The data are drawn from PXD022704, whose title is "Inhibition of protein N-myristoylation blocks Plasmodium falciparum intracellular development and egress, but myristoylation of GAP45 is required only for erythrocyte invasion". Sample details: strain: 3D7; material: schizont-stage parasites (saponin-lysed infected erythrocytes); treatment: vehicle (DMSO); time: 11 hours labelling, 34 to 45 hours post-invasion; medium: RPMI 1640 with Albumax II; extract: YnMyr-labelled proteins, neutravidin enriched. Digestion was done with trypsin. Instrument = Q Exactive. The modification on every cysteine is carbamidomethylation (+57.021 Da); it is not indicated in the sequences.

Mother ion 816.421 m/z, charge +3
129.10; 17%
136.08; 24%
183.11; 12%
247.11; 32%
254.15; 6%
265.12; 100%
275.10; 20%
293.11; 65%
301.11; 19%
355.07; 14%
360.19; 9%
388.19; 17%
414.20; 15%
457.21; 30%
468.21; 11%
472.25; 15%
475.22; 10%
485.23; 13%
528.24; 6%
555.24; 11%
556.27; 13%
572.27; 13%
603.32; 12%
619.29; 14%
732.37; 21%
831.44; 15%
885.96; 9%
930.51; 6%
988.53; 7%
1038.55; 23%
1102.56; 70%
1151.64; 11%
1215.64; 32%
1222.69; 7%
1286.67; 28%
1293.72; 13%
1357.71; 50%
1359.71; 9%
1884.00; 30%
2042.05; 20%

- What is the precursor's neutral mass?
  Neutral mass = 3 × (m/z − 1.00728) = 2446.241 Da.

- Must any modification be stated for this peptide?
  Yes, it carries oxidation on M19.

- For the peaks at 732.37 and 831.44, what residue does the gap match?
  Observed difference: 99.07. Matching residue: valine (V). Residue mass: 99.07.

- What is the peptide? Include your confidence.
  {"EYISAIDNAIAALGDVVLM(ox)HTSK": "very strong"}

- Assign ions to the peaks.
  m/z 472.25: y4
m/z 619.29: y5
m/z 732.37: y6
m/z 831.44: y7
m/z 930.51: y8
m/z 1102.56: y10
m/z 1215.64: y11
m/z 1286.67: y12
m/z 1357.71: y13
m/z 885.96: y17 2+
m/z 1884.00: y18
m/z 2042.05: y20
m/z 293.11: b2
m/z 129.10: y1-H2O
m/z 1038.55: y10-CH4SO
m/z 1151.64: y11-CH4SO
m/z 1293.72: y13-CH4SO
m/z 275.10: b2-H2O
m/z 388.19: b3-H2O
m/z 475.22: b4-H2O
m/z 265.12: a2
m/z 301.11: internal-DNA
m/z 360.19: internal-VLM(ox)
m/z 414.20: internal-AIDN
m/z 136.08: imm(Y)

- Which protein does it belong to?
  Karyopherin beta (PF3D7_0524000, Q8I3M5), residues 990 to 1012.

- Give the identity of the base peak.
  At m/z 265.12 the ion is a2, which denotes the first 2 residues (EY), charge 1+, minus CO.

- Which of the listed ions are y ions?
  y4, y5, y6, y7, y8, y10, y11, y12, y13, y17, y18 and y20.

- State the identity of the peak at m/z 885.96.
  You are looking at y17 2+ at m/z 885.96, which corresponds to the last 17 residues (DNAIAALGDVVLMHTSK), charge 2+.